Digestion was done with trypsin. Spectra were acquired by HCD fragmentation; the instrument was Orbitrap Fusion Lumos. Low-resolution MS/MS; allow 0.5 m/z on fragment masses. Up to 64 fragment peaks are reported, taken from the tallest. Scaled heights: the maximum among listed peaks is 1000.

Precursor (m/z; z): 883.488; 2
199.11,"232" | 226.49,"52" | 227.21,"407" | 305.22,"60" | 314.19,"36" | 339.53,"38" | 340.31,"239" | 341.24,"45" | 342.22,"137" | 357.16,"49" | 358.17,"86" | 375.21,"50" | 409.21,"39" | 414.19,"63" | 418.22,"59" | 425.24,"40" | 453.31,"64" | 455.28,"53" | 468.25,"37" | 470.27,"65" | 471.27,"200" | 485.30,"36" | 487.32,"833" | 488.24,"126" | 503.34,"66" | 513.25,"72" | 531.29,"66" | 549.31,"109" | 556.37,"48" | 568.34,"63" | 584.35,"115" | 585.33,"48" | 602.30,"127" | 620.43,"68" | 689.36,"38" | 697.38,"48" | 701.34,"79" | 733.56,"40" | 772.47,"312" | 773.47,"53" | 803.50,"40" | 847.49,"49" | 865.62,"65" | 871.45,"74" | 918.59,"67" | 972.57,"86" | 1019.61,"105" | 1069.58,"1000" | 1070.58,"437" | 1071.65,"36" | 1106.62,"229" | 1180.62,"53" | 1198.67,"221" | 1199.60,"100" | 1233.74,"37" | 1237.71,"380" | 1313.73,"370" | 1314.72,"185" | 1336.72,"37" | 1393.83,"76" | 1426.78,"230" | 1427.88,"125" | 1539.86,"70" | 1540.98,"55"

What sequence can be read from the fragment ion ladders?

The precursor's neutral mass is 1764.961 Da, given m/z 883.488 and charge 2+.

With water plus a proton (19.018) as the starting point, the y ladder from the C-terminus reads:
y? 487.32: +468.30 = a stretch of undetermined residues
y? 602.30: +114.98 = D
y? 701.34: +99.04 = V
y? 772.47: +71.13 = A
y? 871.45: +98.98 = V
y? 972.57: +101.12 = T
y? 1069.58: +97.01 = P
y? 1198.67: +129.09 = E
y? 1313.73: +115.06 = D
y? 1426.78: +113.05 = L/I
y? 1539.86: +113.08 = L/I
Beyond the last y ion, up to the whole peptide (MH+): 226.11 = perhaps E + P, or L/I + L/I (order unknown)

From the N-terminus, the b series, with one proton (1.007) as its origin:
b2 227.21: +226.20 = perhaps E + P, or L/I + L/I (order unknown)
b3 340.31: +113.10 = L/I
b4 453.31: +113.00 = L/I
b5 568.34: +115.03 = D
b6 697.38: +129.04 = E

Putting the steps together: <gap 226.20>LLDEPTVAVD<gap 468.30>. This is not a full sequence. Each L may be isoleucine.

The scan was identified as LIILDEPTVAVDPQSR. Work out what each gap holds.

226.20 Da is LI, whose residues add up to 226.168.
468.30 Da is PQSR, whose residues add up to 468.244.
Calculated mass 1764.962 Da; observed 1764.961 Da.

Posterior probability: 99%
Marked peaks:
199.11	a2
227.21	b2
340.31	b3
453.31	b4
470.27	y4-NH3
487.32	y4
488.24	y4 isotope
568.34	b5
584.35	y5-H2O
602.30	y5
697.38	b6
701.34	y6
772.47	y7
773.47	y7 isotope
871.45	y8
972.57	y9
1069.58	y10
1070.58	y10 isotope
1180.62	y11-H2O
1198.67	y11
1199.60	y11 isotope
1313.73	y12
1314.72	y12 isotope
1426.78	y13
1427.88	y13 isotope
1539.86	y14
1540.98	y14 isotope